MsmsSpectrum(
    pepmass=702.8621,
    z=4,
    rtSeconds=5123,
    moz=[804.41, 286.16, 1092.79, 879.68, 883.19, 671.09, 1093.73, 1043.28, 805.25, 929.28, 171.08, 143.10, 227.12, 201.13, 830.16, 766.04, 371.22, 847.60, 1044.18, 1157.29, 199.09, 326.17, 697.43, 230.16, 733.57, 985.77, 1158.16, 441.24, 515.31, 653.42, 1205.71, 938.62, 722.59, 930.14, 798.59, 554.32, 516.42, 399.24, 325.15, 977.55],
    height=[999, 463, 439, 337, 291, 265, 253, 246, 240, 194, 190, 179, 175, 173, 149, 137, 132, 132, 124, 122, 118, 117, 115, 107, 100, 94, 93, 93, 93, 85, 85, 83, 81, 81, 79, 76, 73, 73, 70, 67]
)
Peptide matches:
  GLDIPEVDLVVQSCPPKDVESYIHR	99%
Mods: none; Error: +1.0 ppm; Share of listed intensity explained: 63%; Cleavages seen: 14 of 24; Source protein: Nucleolar RNA helicase 2 (Ddx21, Q9JIK5); Residues: 572-596; Organism: Mus musculus
Peak identities: {"y6": 804.41, "b3": 286.16, "y19++": 1092.79, "y15++": 879.68, "y11++": 671.09, "y18++": 1043.28, "y6 isotope": 805.25, "y16++": 929.28, "b2": 171.08, "a2": 143.10, "y14++": 830.16, "y13++": 766.04, "a4": 371.22, "y20++": 1157.29, "y17++": 985.77, "y21++": 1205.71, "y12++": 722.59, "b4": 399.24}

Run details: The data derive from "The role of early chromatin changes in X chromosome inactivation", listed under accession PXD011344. Organism of origin: Mus musculus. Sample conditions: strain: TX1072 female embryonic stem cell line or derived clone; material: embryonic stem cell nuclear extract; extract: anti-FLAG immunoprecipitation, on-bead digest. Protease: trypsin. These are HCD spectra acquired on Orbitrap Fusion. Low-resolution MS/MS; allow 0.5 m/z on fragment masses.